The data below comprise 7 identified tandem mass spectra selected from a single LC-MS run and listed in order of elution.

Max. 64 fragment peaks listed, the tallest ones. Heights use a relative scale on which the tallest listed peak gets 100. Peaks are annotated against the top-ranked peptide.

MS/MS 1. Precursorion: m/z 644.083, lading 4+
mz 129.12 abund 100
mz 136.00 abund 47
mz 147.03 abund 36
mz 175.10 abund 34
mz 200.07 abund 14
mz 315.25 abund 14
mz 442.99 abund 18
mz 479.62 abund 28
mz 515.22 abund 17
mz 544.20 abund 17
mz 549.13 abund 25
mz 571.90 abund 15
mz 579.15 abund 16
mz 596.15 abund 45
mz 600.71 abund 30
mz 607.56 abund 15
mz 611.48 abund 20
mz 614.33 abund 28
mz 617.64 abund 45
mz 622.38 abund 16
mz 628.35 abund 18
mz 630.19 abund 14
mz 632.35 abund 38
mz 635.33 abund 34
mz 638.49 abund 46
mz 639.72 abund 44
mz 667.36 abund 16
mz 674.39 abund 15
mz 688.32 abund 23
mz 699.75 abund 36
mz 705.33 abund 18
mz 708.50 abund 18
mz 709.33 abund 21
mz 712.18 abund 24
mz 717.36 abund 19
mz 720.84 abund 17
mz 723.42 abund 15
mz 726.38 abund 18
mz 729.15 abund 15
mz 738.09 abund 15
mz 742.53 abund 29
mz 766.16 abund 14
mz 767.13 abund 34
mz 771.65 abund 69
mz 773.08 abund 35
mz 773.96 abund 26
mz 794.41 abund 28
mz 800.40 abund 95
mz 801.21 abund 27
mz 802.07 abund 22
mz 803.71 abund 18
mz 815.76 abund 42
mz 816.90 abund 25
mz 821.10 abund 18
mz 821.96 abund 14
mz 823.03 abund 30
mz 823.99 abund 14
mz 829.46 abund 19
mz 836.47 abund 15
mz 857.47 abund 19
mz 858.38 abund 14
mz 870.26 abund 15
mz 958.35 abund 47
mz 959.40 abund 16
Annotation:
* 147.03 = y1
* 442.99 = y4
* 544.20 = y5
* 958.35 = y9
* 479.62 = y9^2
* 579.15 = b11^2 or y11^2
* 708.50 = y13^2 or b13^2
* 773.08 = b7 or y14^2
* 959.40 = y9 isotope
Best hit: KSADKENGVVEEEAKPSTETKPAK as its M+1 isotope, probability 0.85 / KSADKEN(+0.98)GVVEEEAKPSTETKPAK, probability 0.10
Formula: C108H182N30O42 | Taxon: Drosophila melanogaster | Observed mass: 2572.303 Da (M+1 peak) | Order taken from the database: K1-K15, P16-E19, K21-A23

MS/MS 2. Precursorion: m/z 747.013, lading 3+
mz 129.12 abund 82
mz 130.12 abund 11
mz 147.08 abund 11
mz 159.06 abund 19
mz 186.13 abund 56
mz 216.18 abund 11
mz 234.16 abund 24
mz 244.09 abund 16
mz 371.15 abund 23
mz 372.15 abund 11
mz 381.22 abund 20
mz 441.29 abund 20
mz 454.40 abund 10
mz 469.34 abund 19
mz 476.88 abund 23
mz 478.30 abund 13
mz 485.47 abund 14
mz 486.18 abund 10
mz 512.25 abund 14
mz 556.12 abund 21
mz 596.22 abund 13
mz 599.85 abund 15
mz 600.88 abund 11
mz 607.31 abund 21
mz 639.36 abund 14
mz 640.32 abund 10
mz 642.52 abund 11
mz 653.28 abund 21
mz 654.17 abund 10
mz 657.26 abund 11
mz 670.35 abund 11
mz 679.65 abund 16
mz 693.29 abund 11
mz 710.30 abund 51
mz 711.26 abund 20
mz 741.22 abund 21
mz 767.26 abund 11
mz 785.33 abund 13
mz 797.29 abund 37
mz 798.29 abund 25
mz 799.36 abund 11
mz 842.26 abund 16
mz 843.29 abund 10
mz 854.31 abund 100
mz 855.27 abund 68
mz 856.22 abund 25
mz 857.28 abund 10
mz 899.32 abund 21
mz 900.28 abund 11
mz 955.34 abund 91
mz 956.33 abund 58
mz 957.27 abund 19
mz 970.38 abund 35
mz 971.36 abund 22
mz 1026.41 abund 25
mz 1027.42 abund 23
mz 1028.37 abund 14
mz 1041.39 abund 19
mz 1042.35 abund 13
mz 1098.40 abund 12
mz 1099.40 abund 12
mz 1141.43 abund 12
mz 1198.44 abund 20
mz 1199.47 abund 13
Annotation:
* 147.08 = y1
* 234.16 = y2
* 381.22 = y3
* 596.22 = y5
* 653.28 = y6
* 710.30 = y7
* 797.29 = y8
* 854.31 = y9
* 955.34 = y10
* 478.30 = y10^2
* 1026.41 = y11
* 1141.43 = y12
* 1198.44 = y13
* 599.85 = y13^2
* 186.13 = b2
* 556.12 = b6
* 371.15 = b9^2
* 899.32 = b11
* 970.38 = b12
* 1041.39 = b13
* 1098.40 = b14
* 607.31 = b15^2
* 129.12 = y1-H2O
* 512.25 = b13-H2O^2
* 441.29 = b5 or b11-H2O^2
* 693.29 = b17^2 or y7-NH3
* 842.26 = b10 or y20^2
* 654.17 = y6 isotope
* 711.26 = y7 isotope
* 855.27 = y9 isotope
* 900.28 = b11 isotope
* 956.33 = y10 isotope
* 971.36 = b12 isotope
* 1042.35 = b13 isotope
* 1199.47 = y13 isotope
Best hit: GKPSADGGATGAAGN(+0.98)ATGSGGSQFSK, probability 0.95
Formula: C90H143N29O38 | Taxon: Drosophila melanogaster | Observed mass: 2238.017 Da | Order taken from the database: G1-K2, P3-D6, G7-A9, T10-G11, S22-Q23

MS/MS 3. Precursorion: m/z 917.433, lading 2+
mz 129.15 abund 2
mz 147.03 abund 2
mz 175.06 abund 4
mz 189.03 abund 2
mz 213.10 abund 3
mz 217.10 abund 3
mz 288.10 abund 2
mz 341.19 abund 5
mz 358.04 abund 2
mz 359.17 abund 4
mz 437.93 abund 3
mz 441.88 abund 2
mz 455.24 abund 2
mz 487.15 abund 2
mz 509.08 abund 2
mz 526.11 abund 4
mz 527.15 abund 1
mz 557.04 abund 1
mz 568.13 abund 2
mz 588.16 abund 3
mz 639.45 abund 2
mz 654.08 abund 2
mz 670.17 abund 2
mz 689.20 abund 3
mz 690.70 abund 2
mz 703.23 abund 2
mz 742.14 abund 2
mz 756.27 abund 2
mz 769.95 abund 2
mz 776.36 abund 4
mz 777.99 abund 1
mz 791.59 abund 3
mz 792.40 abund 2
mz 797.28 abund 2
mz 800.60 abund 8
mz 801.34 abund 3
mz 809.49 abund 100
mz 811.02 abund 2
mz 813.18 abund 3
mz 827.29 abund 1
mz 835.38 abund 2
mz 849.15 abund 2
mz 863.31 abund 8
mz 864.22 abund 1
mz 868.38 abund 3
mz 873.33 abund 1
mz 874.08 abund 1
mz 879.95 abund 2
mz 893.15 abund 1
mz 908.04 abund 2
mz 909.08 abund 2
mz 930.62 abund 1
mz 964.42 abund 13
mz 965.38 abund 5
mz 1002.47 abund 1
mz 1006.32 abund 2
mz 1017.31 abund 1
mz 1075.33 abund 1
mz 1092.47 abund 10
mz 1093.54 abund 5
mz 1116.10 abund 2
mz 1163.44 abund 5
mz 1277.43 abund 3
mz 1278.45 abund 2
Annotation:
* 175.06 = y1
* 359.17 = y3
* 487.15 = y4
* 588.16 = y5
* 689.20 = y6
* 776.36 = y7
* 863.31 = y8
* 964.42 = y9
* 1092.47 = y10
* 1163.44 = y11
* 1277.43 = y12
* 809.49 = y16^2
* 217.10 = b2
* 742.14 = b8
* 341.19 = y3-H2O
* 654.08 = b7-NH3
* 864.22 = y8 isotope
* 965.38 = y9 isotope
* 1093.54 = y10 isotope
* 1278.45 = y12 isotope
Best hit: SEPN(+0.98)GANAQTSSTTQALR, probability 0.90
Formula: C72H120N24O32 | Taxon: Drosophila melanogaster | Observed mass: 1832.851 Da | Order taken from the database: S1-E2, P3-A6, A16-L17

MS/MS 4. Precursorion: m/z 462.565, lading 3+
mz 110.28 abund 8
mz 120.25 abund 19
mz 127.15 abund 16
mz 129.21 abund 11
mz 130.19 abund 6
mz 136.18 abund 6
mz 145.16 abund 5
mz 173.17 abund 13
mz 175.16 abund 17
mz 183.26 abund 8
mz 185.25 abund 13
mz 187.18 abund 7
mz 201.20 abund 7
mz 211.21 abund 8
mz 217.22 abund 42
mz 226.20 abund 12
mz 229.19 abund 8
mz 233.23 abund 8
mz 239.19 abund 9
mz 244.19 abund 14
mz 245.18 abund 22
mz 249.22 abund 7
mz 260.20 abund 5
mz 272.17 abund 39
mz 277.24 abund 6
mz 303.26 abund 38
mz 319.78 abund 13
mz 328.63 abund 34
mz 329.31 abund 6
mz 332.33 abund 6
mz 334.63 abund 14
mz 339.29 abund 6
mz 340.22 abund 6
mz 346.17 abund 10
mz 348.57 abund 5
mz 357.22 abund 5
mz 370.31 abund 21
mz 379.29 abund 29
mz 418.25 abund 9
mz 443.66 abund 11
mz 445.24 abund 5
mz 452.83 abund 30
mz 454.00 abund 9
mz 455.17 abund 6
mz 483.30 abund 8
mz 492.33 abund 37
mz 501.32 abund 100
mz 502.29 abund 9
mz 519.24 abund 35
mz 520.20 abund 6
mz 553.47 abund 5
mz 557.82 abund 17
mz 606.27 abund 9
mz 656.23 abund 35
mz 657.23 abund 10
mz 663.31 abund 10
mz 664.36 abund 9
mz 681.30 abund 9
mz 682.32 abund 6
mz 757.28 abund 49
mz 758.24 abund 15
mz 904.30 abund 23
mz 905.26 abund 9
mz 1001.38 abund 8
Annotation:
* 175.16 = y1
* 303.26 = y3
* 418.25 = y4
* 519.24 = y5
* 260.20 = y5^2
* 656.23 = y6
* 328.63 = y6^2
* 757.28 = y7
* 379.29 = y7^2
* 904.30 = y8
* 452.83 = y8^2
* 1001.38 = y9
* 501.32 = y9^2
* 334.63 = y9^3
* 557.82 = y10^2
* 173.17 = b2
* 272.17 = b3
* 606.27 = b12^2
* 229.19 = y2-NH3
* 319.78 = y6-H2O^2
* 370.31 = y7-H2O^2
* 492.33 = y9-H2O^2
* 145.16 = a2
* 244.19 = a3
* 443.66 = y12^3 or y8-H2O^2
* 120.25 = immonium F
* 520.20 = y5 isotope
* 657.23 = y6 isotope
* 758.24 = y7 isotope
* 905.26 = y8 isotope
Best hit: GDVLPFTHTN(+0.98)GAR, probability 0.99
Formula: C60H92N18O20 | Taxon: Drosophila melanogaster | Observed mass: 1384.673 Da | Order taken from the database: G1-D2, G11-A12

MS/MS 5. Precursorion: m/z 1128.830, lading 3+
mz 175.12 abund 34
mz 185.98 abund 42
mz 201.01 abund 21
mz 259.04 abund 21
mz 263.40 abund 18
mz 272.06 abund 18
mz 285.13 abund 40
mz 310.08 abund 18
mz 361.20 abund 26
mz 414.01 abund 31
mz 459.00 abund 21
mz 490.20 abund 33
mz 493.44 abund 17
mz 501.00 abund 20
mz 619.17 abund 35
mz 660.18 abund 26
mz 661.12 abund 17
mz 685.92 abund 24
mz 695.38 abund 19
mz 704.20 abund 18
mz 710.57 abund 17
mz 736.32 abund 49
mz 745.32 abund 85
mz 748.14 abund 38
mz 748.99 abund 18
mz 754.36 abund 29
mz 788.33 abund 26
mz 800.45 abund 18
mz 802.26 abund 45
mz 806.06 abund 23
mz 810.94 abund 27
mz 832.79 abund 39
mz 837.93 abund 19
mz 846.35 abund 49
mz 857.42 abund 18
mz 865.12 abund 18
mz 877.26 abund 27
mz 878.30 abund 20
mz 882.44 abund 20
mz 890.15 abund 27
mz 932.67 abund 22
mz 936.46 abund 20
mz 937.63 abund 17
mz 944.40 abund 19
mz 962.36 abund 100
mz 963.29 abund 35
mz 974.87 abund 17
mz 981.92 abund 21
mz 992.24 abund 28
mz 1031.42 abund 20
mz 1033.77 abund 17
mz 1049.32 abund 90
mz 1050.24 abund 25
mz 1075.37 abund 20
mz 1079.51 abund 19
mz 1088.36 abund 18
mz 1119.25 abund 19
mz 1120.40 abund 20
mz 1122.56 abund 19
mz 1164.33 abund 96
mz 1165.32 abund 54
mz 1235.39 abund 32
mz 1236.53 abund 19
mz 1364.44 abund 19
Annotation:
* 175.12 = y1
* 361.20 = y3
* 490.20 = y4
* 619.17 = y5
* 310.08 = y5^2
* 748.14 = y6
* 877.26 = y7
* 992.24 = y8
* 1049.32 = y9
* 1164.33 = y10
* 1235.39 = y11
* 1364.44 = y12
* 185.98 = b2
* 285.13 = b3
* 414.01 = b4
* 501.00 = b5
* 962.36 = b10
* 660.18 = b13^2
* 754.36 = b15^2
* 810.94 = b16^2
* 846.35 = b17^2
* 1075.37 = b21^2
* 788.33 = b8-H2O
* 944.40 = b10-H2O
* 1031.42 = a11
* 748.99 = y6 isotope
* 963.29 = b10 isotope
* 1050.24 = y9 isotope
* 1165.32 = y10 isotope
* 1236.53 = y11 isotope
Best hit: NAVESPHAGVPMETSLAAEEEAN(+0.98)GDEEEESVR, probability 0.98
Formula: C137H214N38O60S | Taxon: Drosophila melanogaster | Observed mass: 3383.468 Da | Order taken from the database: N1-A2, P6-V10, P11-E13, T14-S15, A18-E20, S30-V31

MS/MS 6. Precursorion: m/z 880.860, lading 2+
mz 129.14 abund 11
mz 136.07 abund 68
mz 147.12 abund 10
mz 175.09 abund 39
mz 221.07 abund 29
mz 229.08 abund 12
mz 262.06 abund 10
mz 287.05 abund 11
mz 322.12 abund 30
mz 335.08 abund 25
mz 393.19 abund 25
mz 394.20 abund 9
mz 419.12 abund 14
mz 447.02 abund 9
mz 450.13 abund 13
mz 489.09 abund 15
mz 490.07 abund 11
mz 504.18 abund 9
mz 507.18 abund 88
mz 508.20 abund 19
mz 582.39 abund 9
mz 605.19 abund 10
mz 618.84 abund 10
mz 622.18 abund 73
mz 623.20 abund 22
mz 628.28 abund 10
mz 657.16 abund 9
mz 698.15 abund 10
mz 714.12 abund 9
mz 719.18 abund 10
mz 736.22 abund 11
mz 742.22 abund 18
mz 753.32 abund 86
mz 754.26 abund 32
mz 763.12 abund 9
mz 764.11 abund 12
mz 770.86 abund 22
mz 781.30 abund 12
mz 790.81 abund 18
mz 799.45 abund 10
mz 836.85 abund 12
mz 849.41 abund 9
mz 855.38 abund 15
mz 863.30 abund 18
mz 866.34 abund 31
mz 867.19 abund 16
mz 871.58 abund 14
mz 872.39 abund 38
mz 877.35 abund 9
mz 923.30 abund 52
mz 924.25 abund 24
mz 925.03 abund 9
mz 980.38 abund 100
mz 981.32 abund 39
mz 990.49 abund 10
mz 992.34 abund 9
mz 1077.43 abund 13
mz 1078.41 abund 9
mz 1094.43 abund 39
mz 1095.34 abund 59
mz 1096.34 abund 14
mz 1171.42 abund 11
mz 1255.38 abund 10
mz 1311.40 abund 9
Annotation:
* 175.09 = y1
* 322.12 = y2
* 393.19 = y3
* 507.18 = y4
* 622.18 = y5
* 753.32 = y6
* 866.34 = y7
* 923.30 = y8
* 980.38 = y9
* 1094.43 = y10
* 1311.40 = y12
* 770.86 = y14^2
* 799.45 = y15^2
* 221.07 = b2
* 335.08 = b3
* 450.13 = b4
* 781.30 = b7
* 605.19 = y5-NH3
* 736.22 = y6-NH3
* 849.41 = y7-NH3
* 1077.43 = y10-NH3
* 489.09 = b5-H2O
* 763.12 = b7-H2O
* 764.11 = b7-NH3
* 394.20 = y3 isotope
* 508.20 = y4 isotope
* 623.20 = y5 isotope
* 754.26 = y6 isotope
* 867.19 = y7 isotope
* 924.25 = y8 isotope
* 981.32 = y9 isotope
* 1078.41 = y10-NH3 isotope
Best hit: YGNN(+0.98)GC(+57.02)NGGLMDNAFR, probability 0.90 / YGNNGC(+57.02)N(+0.98)GGLMDNAFR, probability 0.05
Formula: C71H105N23O26S2 | Observed mass: 1759.705 Da | Order taken from the database: G5-C6

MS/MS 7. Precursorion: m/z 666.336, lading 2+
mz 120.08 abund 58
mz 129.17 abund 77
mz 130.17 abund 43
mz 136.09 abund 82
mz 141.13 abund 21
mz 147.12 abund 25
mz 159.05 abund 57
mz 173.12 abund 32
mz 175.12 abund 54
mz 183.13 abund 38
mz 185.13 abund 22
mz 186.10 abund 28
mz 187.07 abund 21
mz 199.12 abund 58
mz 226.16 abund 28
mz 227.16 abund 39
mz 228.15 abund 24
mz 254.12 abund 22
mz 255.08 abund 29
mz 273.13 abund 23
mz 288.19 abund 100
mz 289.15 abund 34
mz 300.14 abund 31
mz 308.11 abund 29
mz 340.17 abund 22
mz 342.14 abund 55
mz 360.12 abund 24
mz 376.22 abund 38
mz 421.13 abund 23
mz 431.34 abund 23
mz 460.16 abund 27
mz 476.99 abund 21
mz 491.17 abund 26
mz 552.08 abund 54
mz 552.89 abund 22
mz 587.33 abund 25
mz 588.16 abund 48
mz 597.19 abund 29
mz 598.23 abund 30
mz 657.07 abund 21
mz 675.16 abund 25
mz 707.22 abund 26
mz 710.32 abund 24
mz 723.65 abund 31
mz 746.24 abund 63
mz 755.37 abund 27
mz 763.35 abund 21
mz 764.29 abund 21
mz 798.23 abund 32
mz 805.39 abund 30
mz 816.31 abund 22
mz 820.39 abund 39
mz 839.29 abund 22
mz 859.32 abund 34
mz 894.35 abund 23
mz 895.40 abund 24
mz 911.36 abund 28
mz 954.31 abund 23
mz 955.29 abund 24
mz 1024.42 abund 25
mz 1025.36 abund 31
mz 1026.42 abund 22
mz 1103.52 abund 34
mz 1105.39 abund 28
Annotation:
* 175.12 = y1
* 289.15 = y2
* 376.22 = y3
* 491.17 = y4
* 588.16 = y5
* 675.16 = y6
* 746.24 = y7
* 859.32 = y8
* 1105.39 = y10
* 227.16 = b2
* 342.14 = b3
* 199.12 = a2
Best hit: LLDMLASPN(+0.98)SNR, probability 0.85 / LLDMLASPNSN(+0.98)R, probability 0.15
Formula: C55H94N16O20S | Taxon: Drosophila melanogaster | Observed mass: 1330.657 Da | Order taken from the database: none

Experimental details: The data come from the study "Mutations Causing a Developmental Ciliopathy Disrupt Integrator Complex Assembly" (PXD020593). The study's record names Drosophila melanogaster and Homo sapiens. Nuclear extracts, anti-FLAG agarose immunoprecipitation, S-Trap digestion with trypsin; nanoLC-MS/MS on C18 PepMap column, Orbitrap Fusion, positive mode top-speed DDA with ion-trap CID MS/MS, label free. Protease used: trypsin. Run on Orbitrap Fusion. Fragment tolerance: 0.5 m/z.